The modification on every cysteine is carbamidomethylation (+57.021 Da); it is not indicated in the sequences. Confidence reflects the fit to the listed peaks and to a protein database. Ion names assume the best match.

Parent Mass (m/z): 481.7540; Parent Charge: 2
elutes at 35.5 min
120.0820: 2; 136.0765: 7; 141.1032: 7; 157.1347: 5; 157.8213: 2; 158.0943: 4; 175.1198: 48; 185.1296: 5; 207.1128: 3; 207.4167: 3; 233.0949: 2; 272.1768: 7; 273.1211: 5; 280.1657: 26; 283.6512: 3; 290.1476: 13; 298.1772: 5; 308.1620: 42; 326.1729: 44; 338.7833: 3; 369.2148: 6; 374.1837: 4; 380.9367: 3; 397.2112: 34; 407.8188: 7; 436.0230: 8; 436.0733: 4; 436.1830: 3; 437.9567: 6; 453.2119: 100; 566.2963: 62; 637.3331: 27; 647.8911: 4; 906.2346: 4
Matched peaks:
175.1198 → y1 +R
290.1476 → y2 +D
453.2119 → y3 +Y
566.2963 → y4 +I
283.6512 → y4^2+
637.3331 → y5 +A
326.1729 → b3 +[-17.0265]-QTL
397.2112 → b4 +A
158.0943 → y1-NH3
273.1211 → y2-NH3
436.1830 → y3-NH3
308.1620 → b3-H2O
298.1772 → a3
369.2148 → a4
157.1347 → int. LA-CO
185.1296 → int. LA
136.0765 → imm(Y)
Possible identities:
  [-17.0265]-QTLAIYDR (firm, 99%)
Calculated monoisotopic mass: 961.4869 Da; Intensity explained: 81%; From protein: Large ribosomal subunit protein mL45 (MRPL45, Q9BRJ2); Species: Homo sapiens; Stretches of unproven order: Q1-L3

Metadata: The sample is from Homo sapiens. Proteins were digested with trypsin. Fragmentation = HCD.